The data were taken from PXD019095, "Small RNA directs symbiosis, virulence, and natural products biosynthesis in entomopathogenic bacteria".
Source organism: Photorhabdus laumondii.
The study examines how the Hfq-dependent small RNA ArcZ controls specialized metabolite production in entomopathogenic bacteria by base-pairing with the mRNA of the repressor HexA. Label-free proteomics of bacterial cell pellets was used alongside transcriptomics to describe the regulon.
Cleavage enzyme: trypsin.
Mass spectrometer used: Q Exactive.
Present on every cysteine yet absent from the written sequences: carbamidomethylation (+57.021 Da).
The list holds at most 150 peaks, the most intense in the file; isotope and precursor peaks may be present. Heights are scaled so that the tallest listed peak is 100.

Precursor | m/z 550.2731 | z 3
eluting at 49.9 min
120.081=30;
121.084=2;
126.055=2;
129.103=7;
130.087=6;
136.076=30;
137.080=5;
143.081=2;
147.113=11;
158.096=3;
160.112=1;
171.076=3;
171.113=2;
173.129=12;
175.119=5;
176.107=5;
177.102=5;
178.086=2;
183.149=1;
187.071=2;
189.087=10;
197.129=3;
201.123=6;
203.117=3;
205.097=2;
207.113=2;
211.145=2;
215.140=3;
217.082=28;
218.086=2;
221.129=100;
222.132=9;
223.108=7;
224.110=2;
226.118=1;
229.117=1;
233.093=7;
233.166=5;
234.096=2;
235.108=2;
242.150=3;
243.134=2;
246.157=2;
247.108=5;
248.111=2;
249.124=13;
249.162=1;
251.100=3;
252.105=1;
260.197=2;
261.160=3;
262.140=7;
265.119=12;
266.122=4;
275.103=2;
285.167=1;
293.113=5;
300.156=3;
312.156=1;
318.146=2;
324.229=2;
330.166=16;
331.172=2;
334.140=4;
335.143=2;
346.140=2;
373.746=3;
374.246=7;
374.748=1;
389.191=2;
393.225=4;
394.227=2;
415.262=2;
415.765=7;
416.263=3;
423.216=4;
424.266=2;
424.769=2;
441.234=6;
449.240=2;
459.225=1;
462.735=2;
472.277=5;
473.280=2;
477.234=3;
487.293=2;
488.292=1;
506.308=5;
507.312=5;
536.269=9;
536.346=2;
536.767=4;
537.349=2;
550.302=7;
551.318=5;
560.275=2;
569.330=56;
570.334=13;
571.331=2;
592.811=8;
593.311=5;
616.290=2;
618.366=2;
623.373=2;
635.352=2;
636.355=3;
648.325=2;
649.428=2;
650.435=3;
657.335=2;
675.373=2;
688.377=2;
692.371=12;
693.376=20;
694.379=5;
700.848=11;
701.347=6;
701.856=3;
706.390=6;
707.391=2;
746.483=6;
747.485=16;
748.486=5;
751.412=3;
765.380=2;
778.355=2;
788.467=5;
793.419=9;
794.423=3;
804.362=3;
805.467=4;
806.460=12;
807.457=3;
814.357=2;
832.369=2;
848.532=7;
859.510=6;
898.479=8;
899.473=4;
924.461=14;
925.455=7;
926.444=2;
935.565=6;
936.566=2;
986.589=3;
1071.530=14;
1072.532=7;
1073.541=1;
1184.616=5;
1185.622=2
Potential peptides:
1. TFSELFMSHPPLDK - 99%
Modified residues: none | Elemental formula: C76H113N17O22S | Monoisotopic mass: 1647.7967 Da | Mass error: +0.5 ppm | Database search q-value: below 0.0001 | From protein: Protease HtpX (htpX, Q7N3N4) | Residues: 269-282 | Measured neutral mass: 1647.797 Da | Order taken from the database: T1-F2, P11-L12
Explained peaks: 120.081: immonium F, 121.084: immonium F isotope, 129.103: y1-H2O, 130.087: y1-NH3, 147.113: y1, 183.149: internal-PL-CO, 189.087: internal-SE-CO, 201.123: internal-LD-CO, 207.113: internal-FS-CO, 211.145: internal-PL, 215.140: internal-EL-CO, 217.082: internal-SE, 218.086: internal-SE isotope, 221.129: a2, 222.132: a2 isotope, 229.117: internal-LD, 233.166: internal-LF-CO, 235.108: internal-FS, 243.134: internal-EL, 249.124: b2, 261.160: internal-LF, 262.140: y2, 285.167: y5^2, 312.156: internal-SEL-H2O, 318.146: b3-H2O, 330.166: internal-SEL, 331.172: internal-SEL isotope, 462.735: y8^2, 472.277: y4, 473.280: y4 isotope, 477.234: internal-FSEL, 536.269: y9^2, 536.767: y9^2 isotope, 560.275: b5-H2O, 569.330: y5, 570.334: y5 isotope, 571.331: y5 2nd isotope, 592.811: y10^2, 593.311: y10^2 isotope, 648.325: y11-H2O^2, 657.335: y11^2, 688.377: y6-H2O, 700.848: y12^2, 701.347: y12^2 isotope, 701.856: y12^2 2nd isotope, 706.390: y6, 707.391: y6 isotope, 765.380: y13-H2O^2, 793.419: y7, 794.423: y7 isotope, 924.461: y8, 925.455: y8 isotope, 926.444: y8 2nd isotope, 1071.530: y9, 1072.532: y9 isotope, 1073.541: y9 2nd isotope, 1184.616: y10, 1185.622: y10 isotope
Probably co-isolated: YSTPLLYLK (2+), giving 251.100: b2, 260.197: y2, 536.346: y4, 649.428: y5, 675.373: b6, 746.483: y6